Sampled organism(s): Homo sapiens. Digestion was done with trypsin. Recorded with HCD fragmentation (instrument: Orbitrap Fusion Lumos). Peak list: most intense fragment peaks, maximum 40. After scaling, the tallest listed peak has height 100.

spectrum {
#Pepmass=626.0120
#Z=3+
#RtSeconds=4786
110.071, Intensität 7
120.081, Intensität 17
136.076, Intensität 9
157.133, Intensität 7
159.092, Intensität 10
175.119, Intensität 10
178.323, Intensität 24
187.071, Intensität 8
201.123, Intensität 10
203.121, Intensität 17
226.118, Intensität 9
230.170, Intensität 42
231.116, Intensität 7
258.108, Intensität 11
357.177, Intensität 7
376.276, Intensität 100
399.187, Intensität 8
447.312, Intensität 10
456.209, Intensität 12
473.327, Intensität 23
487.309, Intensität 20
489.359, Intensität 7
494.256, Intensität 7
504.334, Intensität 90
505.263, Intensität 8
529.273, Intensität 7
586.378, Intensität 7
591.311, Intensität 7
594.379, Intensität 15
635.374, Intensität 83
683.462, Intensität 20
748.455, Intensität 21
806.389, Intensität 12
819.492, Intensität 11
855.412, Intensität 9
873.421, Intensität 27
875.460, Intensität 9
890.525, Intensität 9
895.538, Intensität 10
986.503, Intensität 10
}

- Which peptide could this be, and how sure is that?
  MVGQLSEGAIAAIMQK[TMT6plex] (0.99)

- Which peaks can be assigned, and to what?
  y1 +K[TMT6plex] at 376.28; y2 +Q at 504.33; y3 +M at 635.37; y4 +I at 748.46; y5 +A at 819.49; y6 +A at 890.53; b2 +MV at 231.12; b5 +GQL at 529.27; b9 at 873.42; b10 +I at 986.50; y2-17 at 487.31; b9-18 at 855.41; a2 at 203.12; int EG at 187.07; int LS at 201.12; int EGA at 258.11; whole tag at 230.17

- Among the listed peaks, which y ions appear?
  y1, y2, y3, y4, y5 and y6.

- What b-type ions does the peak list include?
  b2, b5, b9 and b10.

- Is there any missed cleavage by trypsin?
  Zero missed sites.

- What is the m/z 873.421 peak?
  m/z 873.421 corresponds to b9, i.e. the first 9 residues (MVGQLSEGA), charge 1+.